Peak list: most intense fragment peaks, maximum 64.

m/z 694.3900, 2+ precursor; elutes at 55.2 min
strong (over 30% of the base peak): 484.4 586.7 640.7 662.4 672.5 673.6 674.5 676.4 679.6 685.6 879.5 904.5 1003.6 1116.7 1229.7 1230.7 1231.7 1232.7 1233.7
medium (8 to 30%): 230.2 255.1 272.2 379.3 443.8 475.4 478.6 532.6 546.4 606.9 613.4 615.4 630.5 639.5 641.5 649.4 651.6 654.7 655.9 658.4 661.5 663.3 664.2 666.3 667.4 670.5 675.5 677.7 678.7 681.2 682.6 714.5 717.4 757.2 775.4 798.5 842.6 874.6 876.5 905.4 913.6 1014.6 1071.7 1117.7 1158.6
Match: [+229.1629]-SGTAQTEVLPR - 99%
PTMs: a TMT 6/10/11-plex tag on the N-terminus
Theoretical neutral mass: 1386.7670 Da
Error: -1.1 ppm
Explained intensity: 31%
Protein's organism: Mus musculus
Measured neutral mass: 1386.765 Da
Order taken from the database: P10-R11
Ion assignments:
272.2  y(2)+
484.4  y(4)+
613.4  y(5)+
714.5  y(6)+
842.6  y(7)+
913.6  y(8)+
1014.6  y(9)+
1071.7  y(10)+
475.4  b(3)+
546.4  b(4)+
775.4  b(6)+
904.5  b(7)+
1003.6  b(8)+
1116.7  b(9)+
876.5  a(7)+
685.6  precursor-H2O++
905.4  b(7)+ M+1
1117.7  b(9)+ M+1

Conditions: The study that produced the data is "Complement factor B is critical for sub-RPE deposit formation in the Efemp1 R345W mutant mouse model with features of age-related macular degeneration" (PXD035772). Sampled organism(s): Mus musculus. Whole eyes minus lens; reduction, alkylation, ethanol-chloroform precipitation, trypsin digestion, TMT11 labelling, pooled, high-pH reversed-phase fractionation into 12 fractions, SPS-MS3 on Orbitrap Fusion Lumos. The digesting enzyme was trypsin. Mass spectrometer: Orbitrap Fusion Lumos. Fragmentation method: CID. Expect fragment mass errors of up to 0.5 m/z.